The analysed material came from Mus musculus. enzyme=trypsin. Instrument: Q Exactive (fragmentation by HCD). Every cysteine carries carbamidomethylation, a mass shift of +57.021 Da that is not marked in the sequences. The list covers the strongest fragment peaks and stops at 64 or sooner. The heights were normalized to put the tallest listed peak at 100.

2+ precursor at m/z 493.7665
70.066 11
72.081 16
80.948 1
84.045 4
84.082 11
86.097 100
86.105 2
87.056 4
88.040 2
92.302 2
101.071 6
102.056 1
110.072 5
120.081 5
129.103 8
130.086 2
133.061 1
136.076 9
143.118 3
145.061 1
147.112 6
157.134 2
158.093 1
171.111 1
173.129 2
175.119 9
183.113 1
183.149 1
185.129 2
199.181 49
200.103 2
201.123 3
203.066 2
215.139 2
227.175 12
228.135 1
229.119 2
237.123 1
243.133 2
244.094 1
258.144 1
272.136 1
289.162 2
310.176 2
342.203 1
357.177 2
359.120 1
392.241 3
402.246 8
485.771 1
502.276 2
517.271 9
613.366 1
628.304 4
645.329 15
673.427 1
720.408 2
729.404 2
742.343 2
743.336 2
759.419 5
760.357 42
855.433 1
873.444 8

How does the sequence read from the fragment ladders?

The neutral mass is 985.518 Da for the 2+ precursor at m/z 493.7665.

y ladder from the C-terminus, baseline water + proton = 19.018:
y1 175.119: +156.101 = R
y2 289.162: +114.043 = N
y3 402.246: +113.084 = L/I
y4 517.271: +115.025 = D
y5 645.329: +128.058 = Q
y6 760.357: +115.028 = D
y7 873.444: +113.087 = L/I
Taking the last y ion from MH+ leaves 113.08 = L/I

b series, read from the N-terminus, beginning at a proton (1.007):
b2 227.175: +226.168 = a gap consistent with L/I + L/I
b3 342.203: +115.028 = D

Assigned peptide LLDQDLNR, theoretical mass 985.519 Da. The ladders do not distinguish L from I.

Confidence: 99%
What each peak is: {"Q-NH3 immonium": 84.05, "L/I immonium": 86.10, "N immonium": 87.06, "D immonium": 88.04, "Q immonium": 101.07, "y1-NH3": 158.09, "y1": 175.12, "a2": 199.18, "int LD-CO": 201.12, "b2": 227.18, "int LN": 228.14, "int LD": 229.12, "int DQ": 244.09, "y2-NH3": 272.14, "y2": 289.16, "b3": 342.20, "int LDQ": 357.18, "int DQD": 359.12, "y3": 402.25, "y4": 517.27, "y5-NH3": 628.30, "y5": 645.33, "y6-H2O": 742.34, "y6-NH3": 743.34, "y6": 760.36, "y7-H2O": 855.43, "y7": 873.44}